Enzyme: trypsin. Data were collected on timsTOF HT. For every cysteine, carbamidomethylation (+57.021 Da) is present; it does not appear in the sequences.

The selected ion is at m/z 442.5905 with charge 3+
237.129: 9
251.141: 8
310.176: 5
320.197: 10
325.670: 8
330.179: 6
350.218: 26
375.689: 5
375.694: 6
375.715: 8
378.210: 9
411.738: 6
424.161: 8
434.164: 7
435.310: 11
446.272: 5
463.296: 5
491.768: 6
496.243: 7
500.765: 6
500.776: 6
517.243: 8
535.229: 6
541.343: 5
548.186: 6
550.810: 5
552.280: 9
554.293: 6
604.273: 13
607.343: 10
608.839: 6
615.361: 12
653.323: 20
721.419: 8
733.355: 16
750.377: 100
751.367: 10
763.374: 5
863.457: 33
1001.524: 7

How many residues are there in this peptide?
11 residues long.

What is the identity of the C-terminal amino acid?
Lysine, i.e. K.

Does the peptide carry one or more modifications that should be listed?
Negative.

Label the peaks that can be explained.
[(310.176, "y2 +YK"), (552.280, "y4 +NQ"), (653.323, "y5 +T"), (750.377, "y6 +P"), (375.694, "y6^2+"), (863.457, "y7 +I"), (500.765, "y8^2+ +H"), (463.296, "b4"), (733.355, "y6-NH3"), (491.768, "y8-H2O^2+"), (435.310, "a4"), (350.218, "int IVH"), (604.273, "int PTNQY")]

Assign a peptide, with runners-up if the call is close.
  IIVHIPTNQYK [very high, 99%]

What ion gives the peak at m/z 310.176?
The peak at m/z 310.176 is the ion y2, which here means the last 2 residues (YK), charge 1+.

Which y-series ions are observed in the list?
y2, y4, y5, y6, y7 and y8.

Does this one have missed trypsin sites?
Missed cleavages: none.

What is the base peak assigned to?
The ion y6 accounts for m/z 750.377: the last 6 residues (PTNQYK), charge 1+.